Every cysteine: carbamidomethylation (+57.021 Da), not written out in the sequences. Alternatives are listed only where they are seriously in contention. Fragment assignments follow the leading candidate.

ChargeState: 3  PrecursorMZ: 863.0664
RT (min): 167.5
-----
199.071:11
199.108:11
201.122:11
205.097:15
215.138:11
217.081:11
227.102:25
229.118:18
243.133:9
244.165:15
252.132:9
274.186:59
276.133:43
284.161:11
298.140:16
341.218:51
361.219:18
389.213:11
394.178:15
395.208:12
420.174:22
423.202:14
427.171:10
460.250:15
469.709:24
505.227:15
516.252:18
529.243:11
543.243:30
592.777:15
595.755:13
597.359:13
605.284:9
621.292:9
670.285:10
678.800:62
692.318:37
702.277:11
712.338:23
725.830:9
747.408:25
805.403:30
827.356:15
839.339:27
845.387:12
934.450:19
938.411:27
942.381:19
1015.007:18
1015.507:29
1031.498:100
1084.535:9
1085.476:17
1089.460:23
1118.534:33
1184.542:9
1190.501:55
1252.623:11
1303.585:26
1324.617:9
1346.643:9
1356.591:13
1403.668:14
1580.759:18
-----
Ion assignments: 274.19: y(2) +VR, 389.21: y(3) +D, 605.28: y(5) +TD, 692.32: y(6) +S, 805.40: y(7) +I, 934.45: y(8) +E, 1031.50: y(9) +P, 516.25: y(9)^2, 1118.53: y(10) +S, 1346.64: y(12) +DL, 1403.67: y(13) +G, 217.08: b(2) +DT, 702.28: b(6), 839.34: b(7) +H, 420.17: b(7)^2, 938.41: b(8) +V, 469.71: b(8)^2, 1085.48: b(9) +F, 543.24: b(9)^2, 1184.54: b(10) +V, 592.78: b(10)^2, 621.29: b(11)^2 +G, 1356.59: b(12) +D, 678.80: b(12)^2, 199.07: b(2)-H2O, 670.29: b(12)-NH3^2, 199.11: internal-PE-CO, 201.12: internal-LS, 215.14: internal-EI-CO, 227.10: internal-PE, 229.12: internal-DL, 243.13: internal-EI
Best match: DTSNHFHVFVGDLSPEISTDDVR
Match confidence: high
Modifications: none; Molecular formula: C112H167N31O40; Calculated mass: 2586.1987 Da; Precursor mass error: -8.2 ppm; Explained intensity: 55%; Bond coverage: 16 of 22; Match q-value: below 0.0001; Source protein: Cytotoxic granule-associated RNA-binding protein 1,-like (tia1l, Q7ZVM6); Taxon: Danio rerio; Precursor neutral mass: 2586.177 Da; Residues whose order the peaks leave open: D1-T2, S3-F6, T19-D20, V22-R23

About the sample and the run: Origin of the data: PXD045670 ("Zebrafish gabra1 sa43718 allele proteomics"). Species sampled: Danio rerio. The sample: material: whole brain homogenate. Proteins were cut into peptides with trypsin. MS instrument: Q Exactive.